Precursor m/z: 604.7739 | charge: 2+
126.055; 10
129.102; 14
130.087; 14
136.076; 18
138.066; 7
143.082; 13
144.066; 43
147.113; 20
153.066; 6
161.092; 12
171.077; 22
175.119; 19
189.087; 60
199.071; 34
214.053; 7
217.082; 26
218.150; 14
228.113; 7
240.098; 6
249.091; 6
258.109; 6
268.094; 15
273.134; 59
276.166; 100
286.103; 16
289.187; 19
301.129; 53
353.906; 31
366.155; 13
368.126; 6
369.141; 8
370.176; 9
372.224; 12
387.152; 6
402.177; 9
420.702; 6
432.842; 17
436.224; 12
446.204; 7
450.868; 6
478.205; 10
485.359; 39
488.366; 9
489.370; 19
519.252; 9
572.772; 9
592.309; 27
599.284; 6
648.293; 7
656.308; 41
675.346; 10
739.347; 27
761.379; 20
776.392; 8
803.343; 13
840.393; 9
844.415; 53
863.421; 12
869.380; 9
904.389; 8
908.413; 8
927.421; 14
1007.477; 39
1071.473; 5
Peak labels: 175.119: y1 +R; 276.166: y2 +T; 519.252: y4 +QD; 648.293: y5 +E; 761.379: y6 +I; 908.413: y7 +M[Oxidation]; 1071.473: y8 +Y; 301.129: b2 +HY; 844.415: y7-CH4SO; 1007.477: y8-CH4SO; 869.380: b7-CH4SO; 273.134: a2; 572.772: prec-CH4SO^2+; 136.076: immonium Y
Best candidate: HYM[Oxidation]IEQDTR (confidence 99%)
Modifications: oxidation on M3
Molecular formula: C50H77N15O18S
Theoretical neutral mass: 1207.5292 Da
Mass error: +3.4 ppm
Bond coverage: 7 of 8
Source protein: Myosin (PTSG_03041, F2U432)
Protein positions: 840-848
Taxon: Salpingoeca rosetta
Neutral mass: 1207.533 Da
Residues whose order the peaks leave open: Q6-D7

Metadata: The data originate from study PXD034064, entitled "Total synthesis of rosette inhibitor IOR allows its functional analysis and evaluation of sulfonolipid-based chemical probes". Cleaved with trypsin.